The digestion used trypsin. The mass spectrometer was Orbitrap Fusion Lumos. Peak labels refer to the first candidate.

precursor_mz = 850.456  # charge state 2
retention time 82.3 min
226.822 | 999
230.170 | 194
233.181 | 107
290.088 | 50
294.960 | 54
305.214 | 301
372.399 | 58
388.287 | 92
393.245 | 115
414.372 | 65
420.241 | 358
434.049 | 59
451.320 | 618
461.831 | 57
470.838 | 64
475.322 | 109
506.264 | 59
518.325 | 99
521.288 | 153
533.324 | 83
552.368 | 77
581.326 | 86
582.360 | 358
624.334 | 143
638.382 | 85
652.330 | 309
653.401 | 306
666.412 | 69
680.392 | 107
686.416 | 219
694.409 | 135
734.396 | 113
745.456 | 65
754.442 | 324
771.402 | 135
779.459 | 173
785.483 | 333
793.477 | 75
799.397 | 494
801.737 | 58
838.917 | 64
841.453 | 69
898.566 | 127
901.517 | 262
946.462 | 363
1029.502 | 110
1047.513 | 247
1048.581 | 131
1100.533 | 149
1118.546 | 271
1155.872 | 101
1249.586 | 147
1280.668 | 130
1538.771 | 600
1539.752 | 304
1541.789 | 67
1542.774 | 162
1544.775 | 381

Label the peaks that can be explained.
* 451.32 = y1
* 582.36 = y2
* 653.40 = y3
* 754.44 = y4
* 901.52 = y5
* 1048.58 = y6
* 1280.67 = y8
* 420.24 = b1
* 521.29 = b2
* 652.33 = b3
* 799.40 = b4
* 946.46 = b5
* 1047.51 = b6
* 1118.55 = b7
* 1249.59 = b8
* 1029.50 = b6-H2O
* 1100.53 = b7-H2O
* 624.33 = a3
* 771.40 = a4
* 841.45 = precursor-H2O++
* 305.21 = intact tag

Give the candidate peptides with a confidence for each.
(tmtpro)-DTMFFTAMK(tmtpro)
Probability: 0.99

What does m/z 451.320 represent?
At m/z 451.320 the ion is y1, which denotes the last residue (K), charge 1+.